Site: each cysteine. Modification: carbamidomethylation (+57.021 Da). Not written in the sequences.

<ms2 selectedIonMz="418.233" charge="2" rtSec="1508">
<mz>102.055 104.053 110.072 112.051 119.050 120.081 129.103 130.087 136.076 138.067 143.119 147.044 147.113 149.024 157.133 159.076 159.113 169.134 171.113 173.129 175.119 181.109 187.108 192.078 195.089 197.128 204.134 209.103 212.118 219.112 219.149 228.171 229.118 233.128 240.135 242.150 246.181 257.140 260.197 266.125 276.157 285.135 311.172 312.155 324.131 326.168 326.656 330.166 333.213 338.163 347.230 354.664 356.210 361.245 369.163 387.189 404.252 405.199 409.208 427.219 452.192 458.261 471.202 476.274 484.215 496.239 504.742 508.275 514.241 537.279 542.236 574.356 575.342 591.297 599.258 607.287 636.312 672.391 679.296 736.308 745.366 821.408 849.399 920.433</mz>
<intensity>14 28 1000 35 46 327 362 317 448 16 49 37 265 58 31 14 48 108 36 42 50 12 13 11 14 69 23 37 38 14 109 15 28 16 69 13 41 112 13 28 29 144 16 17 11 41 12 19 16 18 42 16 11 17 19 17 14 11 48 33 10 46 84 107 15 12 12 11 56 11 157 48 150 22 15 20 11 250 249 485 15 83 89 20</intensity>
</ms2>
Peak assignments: y1 +K = 147.113, y2 +V = 246.181, y3 +T = 347.230, y4 +E = 476.274, y5 +V = 575.342, y6 +P = 672.391, y1-H2O = 129.103, y1-NH3 = 130.087, y2-H2O = 228.171, y4-H2O = 458.261, a2 = 233.128, internal-VET-H2O = 312.155, internal-VET = 330.166, internal-PVET = 427.219, E immonium = 102.055, Y immonium = 136.076
Peptide: YPVETVK (99%)
PTMs: none | Theoretical neutral mass: 834.4487 Da | Intensity explained: 33% | From protein: Pyruvate kinase (HMPREF9195_00293, A0AA87NN21) | Order not shown by the fragments: none
Probably mixed in: HFADAHGIASVK/3 at m/z 418.22, with b2 = 285.135, y3 = 333.213, y4 = 404.252, b4 = 471.202, b5 = 542.236, y6 = 574.356, b6 = 679.296, b8 = 849.399

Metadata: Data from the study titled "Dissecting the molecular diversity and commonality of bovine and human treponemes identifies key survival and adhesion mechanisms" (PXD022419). Experimental condition: material: cell pellet. Digestion protease: trypsin. Measurements were performed with Q Exactive as the instrument.